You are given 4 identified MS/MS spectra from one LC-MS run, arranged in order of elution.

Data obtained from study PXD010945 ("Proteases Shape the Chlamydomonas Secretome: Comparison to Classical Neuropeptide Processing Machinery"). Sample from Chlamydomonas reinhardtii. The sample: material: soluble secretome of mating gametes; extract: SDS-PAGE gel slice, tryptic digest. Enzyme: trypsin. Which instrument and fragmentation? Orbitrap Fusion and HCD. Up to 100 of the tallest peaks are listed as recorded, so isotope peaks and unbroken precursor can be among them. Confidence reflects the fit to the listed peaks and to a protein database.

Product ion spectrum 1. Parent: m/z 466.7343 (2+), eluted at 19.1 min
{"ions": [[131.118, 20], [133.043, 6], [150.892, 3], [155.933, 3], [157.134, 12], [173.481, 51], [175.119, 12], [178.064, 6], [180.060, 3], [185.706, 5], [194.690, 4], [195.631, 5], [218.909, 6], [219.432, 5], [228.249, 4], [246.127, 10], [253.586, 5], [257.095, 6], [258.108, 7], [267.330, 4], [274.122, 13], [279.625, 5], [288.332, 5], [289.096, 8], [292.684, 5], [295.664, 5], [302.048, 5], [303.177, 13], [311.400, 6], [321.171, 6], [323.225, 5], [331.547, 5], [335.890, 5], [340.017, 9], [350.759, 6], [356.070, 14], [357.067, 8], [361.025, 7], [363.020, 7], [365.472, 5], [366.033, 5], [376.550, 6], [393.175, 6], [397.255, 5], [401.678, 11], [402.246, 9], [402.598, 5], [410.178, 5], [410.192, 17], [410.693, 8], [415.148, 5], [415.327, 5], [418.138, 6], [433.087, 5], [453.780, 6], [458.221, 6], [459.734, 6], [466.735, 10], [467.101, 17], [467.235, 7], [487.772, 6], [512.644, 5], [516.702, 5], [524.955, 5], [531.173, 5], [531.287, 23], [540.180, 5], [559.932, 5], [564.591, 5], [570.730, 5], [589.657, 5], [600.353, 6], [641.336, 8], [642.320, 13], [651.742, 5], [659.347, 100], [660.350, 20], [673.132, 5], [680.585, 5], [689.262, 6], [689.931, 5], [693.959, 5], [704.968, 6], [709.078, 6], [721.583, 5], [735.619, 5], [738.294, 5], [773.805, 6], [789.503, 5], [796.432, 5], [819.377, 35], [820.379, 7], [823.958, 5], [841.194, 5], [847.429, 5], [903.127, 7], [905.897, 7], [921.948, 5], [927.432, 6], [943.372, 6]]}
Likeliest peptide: LC[+57.0215]QEVQR, secure, 99%
Cleavages seen: 6 of 6; Source protein: 3'(2'),5'-bisphosphate nucleotidase (CHLRE_01g030250v5, A8HQG9); Organism: Chlamydomonas reinhardtii
Peak identities: 133.043: immonium C(cam), 175.119: y1, 246.127: a2, 274.122: b2, 303.177: y2, 321.171: y5-18(2+), 401.678: y6-17(2+), 402.246: y3, 410.192: y6(2+), 410.693: y6(2+) M+1, 418.138: internal C[+57.0215]QE, 458.221: precursor-17(2+), 466.735: precursor(2+), 467.235: precursor(2+) M+1, 531.287: y4, 641.336: y5-18, 642.320: y5-17, 659.347: y5, 660.350: y5 M+1, 819.377: y6, 820.379: y6 M+1

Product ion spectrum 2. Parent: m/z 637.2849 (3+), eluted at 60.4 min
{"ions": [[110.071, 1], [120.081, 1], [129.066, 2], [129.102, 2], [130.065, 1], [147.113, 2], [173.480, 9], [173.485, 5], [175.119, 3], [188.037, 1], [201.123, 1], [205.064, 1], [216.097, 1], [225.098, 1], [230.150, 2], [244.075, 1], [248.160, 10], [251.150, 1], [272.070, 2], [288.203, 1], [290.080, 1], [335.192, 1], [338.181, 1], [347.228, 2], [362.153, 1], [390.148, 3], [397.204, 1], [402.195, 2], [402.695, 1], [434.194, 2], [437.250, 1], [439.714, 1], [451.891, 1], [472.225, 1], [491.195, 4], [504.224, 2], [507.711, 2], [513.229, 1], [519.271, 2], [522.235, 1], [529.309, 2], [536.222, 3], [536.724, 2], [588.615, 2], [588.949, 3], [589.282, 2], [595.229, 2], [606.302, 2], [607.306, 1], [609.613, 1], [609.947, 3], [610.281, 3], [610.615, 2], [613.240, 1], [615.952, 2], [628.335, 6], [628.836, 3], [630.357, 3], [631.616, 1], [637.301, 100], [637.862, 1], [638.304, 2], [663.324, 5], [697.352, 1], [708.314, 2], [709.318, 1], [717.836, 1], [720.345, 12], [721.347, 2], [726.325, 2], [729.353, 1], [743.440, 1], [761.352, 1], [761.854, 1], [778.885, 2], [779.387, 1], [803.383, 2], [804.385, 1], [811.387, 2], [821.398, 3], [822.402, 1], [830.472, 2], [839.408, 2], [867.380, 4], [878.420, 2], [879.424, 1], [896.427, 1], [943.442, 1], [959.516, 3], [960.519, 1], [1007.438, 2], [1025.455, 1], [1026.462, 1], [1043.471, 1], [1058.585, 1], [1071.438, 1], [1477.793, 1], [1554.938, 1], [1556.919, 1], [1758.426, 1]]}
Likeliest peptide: EC[+57.0215]VSHLIGM[+15.9949]M[+15.9949]GGSC[+57.0215]ALR, secure, 99%
Cleavages seen: 14 of 16; Source protein: malate dehydrogenase (NADP(+)) (NADP-mdh, Q9FNS5); Organism: Chlamydomonas reinhardtii
Peak identities: 110.071: immonium H, 175.119: y1, 272.070: b2-18, 288.203: y2, 290.080: b2, 338.181: internal SHL, 402.195: y8-64(2+), 402.695: y8-64(2+) M+1, 434.194: y8(2+), 437.250: internal VSHL, 439.714: b8-18(2+), 504.224: y10-64(2+), 507.711: y9(2+), 513.229: b9-18(2+), 519.271: y4, 522.235: b9(2+), 536.222: y10(2+), 536.724: y10(2+) M+1, 595.229: b5-18, 606.302: y5, 607.306: y5 M+1, 613.240: b5, 615.952: precursor-64(3+), 663.324: y6, 708.314: b6-18, 709.318: b6-18 M+1, 717.836: y13(2+), 720.345: y7, 721.347: y7 M+1, 726.325: b6, 729.353: y14-64(2+), 761.352: y14(2+), 761.854: y14(2+) M+1, 803.383: y8-64, 804.385: y8-64 M+1, 821.398: b7-18, 822.402: b7-18 M+1, 839.408: b7, 867.380: y8, 878.420: b8-18, 879.424: b8-18 M+1, 896.427: b8, 1007.438: y10-64, 1025.455: b9-18, 1026.462: b9-18 M+1, 1043.471: b9, 1071.438: y10
Probable co-eluting peptide: QSVESITGPISR [z=2] - 216.097: b2, 529.309: y5, 630.357: y6, 743.440: y7, 830.472: y8, 959.516: y9, 1058.585: y10

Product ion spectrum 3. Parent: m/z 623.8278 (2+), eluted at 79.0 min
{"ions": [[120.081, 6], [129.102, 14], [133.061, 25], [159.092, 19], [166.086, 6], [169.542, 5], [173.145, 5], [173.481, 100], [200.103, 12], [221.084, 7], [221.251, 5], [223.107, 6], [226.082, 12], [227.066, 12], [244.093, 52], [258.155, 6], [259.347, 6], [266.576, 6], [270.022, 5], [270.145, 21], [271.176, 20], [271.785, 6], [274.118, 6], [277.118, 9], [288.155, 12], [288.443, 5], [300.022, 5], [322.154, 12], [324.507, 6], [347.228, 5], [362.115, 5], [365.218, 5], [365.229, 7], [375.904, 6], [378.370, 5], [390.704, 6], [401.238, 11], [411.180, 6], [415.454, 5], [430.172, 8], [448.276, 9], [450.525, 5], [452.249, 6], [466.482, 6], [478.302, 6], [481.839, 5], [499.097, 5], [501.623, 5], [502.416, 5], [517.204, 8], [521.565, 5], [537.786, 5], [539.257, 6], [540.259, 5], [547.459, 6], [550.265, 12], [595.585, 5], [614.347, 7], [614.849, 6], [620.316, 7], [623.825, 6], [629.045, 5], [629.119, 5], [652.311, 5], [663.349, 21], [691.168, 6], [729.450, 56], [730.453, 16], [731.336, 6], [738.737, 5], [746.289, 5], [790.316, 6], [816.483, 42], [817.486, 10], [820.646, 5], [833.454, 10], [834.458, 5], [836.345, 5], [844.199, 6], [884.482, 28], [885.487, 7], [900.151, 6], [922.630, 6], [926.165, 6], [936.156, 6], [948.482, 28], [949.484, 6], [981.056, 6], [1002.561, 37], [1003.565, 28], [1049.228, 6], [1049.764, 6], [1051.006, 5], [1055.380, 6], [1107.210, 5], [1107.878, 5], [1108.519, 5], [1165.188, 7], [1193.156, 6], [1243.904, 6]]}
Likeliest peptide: AAGVDGLILDM[+15.9949]R, probable, 90%
Cleavages seen: 6 of 11; Source protein: C-terminal processing peptidase (CHLRE_10g420550v5, A0A2K3D954); Organism: Chlamydomonas reinhardtii
Peak identities: 200.103: b3, 258.155: y2-64, 322.154: y2, 550.265: y4, 623.825: precursor(2+), 663.349: y5, 833.454: y7, 834.458: y7 M+1, 884.482: y8-64, 885.487: y8-64 M+1, 948.482: y8, 949.484: y8 M+1
Probable co-eluting peptide: DQWSPALTISK [z=2] - 244.093: b2, 347.228: y3, 430.172: b3, 448.276: y4, 517.204: b4, 729.450: y7, 816.483: y8, 1002.561: y9

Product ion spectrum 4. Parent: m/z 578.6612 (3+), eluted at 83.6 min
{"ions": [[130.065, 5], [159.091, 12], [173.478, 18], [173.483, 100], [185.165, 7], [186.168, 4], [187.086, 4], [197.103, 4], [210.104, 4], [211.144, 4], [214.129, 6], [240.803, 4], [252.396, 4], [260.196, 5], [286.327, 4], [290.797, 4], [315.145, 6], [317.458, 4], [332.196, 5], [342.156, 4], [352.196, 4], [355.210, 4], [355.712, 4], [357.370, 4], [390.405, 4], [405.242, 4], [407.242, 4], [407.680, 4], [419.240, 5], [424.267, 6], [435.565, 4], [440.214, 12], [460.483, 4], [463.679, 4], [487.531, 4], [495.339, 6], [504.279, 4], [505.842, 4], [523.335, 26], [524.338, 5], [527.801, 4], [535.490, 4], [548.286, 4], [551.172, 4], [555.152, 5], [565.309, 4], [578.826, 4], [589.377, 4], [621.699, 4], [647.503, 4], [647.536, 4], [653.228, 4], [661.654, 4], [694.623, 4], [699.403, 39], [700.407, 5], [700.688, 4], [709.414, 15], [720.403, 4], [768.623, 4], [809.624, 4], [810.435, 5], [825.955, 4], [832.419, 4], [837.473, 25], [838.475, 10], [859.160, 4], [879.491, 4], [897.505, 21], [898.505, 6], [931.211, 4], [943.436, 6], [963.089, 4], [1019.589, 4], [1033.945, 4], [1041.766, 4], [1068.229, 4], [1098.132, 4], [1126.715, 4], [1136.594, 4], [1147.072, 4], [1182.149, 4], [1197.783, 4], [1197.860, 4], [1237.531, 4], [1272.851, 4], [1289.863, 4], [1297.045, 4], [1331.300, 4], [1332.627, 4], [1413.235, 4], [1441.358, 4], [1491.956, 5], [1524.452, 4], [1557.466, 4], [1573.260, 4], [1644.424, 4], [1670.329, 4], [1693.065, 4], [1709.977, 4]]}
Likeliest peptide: GRPLVWQPTPGAVDLK, probable, 90%
Cleavages seen: 7 of 15; Source protein: histidinol-phosphatase (CHLRE_17g723550v5, A8J6J4); Organism: Chlamydomonas reinhardtii
Peak identities: 159.091: immonium W, 197.103: b2-17, 214.129: b2, 260.196: y2, 355.210: b6(2+), 355.712: b6(2+) M+1, 407.242: b4-17, 419.240: b7(2+), 424.267: b4, 440.214: internal PGAVD, 495.339: a5, 504.279: y10-18(2+), 523.335: b5, 524.338: b5 M+1, 699.403: y7, 700.407: y7 M+1, 709.414: b6, 837.473: b7, 838.475: b7 M+1, 879.491: y9-18, 897.505: y9, 898.505: y9 M+1